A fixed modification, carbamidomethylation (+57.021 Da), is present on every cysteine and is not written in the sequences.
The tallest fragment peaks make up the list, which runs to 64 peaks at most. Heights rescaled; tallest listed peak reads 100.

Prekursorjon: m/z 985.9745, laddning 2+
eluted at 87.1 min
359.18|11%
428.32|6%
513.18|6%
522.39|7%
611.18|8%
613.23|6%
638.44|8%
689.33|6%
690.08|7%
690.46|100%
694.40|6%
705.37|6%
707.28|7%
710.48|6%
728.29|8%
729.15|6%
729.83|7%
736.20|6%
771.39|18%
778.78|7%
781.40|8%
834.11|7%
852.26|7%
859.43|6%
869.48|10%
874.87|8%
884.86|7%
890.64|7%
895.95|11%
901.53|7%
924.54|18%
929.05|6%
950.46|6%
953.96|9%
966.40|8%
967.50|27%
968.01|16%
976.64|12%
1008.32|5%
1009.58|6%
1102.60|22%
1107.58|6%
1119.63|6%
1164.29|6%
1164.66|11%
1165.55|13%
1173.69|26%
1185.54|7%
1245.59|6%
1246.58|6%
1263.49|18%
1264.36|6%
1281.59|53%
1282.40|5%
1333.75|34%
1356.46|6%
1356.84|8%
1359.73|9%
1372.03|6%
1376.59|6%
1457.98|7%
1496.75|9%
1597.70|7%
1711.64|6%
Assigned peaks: 359.18 = y3 | 522.39 = y4 | 690.46 = y6 | 890.64 = y8 | 1102.60 = y10 | 1173.69 = y11 | 1333.75 = y12 | 1496.75 = y13 | 1597.70 = y14 | 929.05 = y17++ | 638.44 = b6 | 1281.59 = b12 | 781.40 = b7-NH3 | 852.26 = b8-NH3 | 966.40 = b9-H2O | 967.50 = b9-NH3 | 1263.49 = b12-H2O | 869.48 = b8 or y16-H2O++ | 1264.36 = b12-H2O M+1 | 1282.40 = b12 M+1
Possible identities:
- NTGTTYCADPSIPAYVLK (firm)
Modified residues: only the fixed ones; Monoisotopic mass: 1969.9455 Da; Mass error: -5.6 ppm; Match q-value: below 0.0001; Taxon: Prymnesium parvum; Order not fixed by the main ion series: T2-T4, D9-P10, S11-I12, P13-A14, V16-K18

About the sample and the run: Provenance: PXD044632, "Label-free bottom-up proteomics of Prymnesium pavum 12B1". Organism of origin: Prymnesium parvum. Experimental condition: strain: 12B1; material: lyophilized cell pellet; extract: tryptic peptides (urea/SDS lysate). Digested with trypsin. Spectra from Orbitrap Fusion, fragmentation method CID. Fragment tolerance: 0.5 m/z.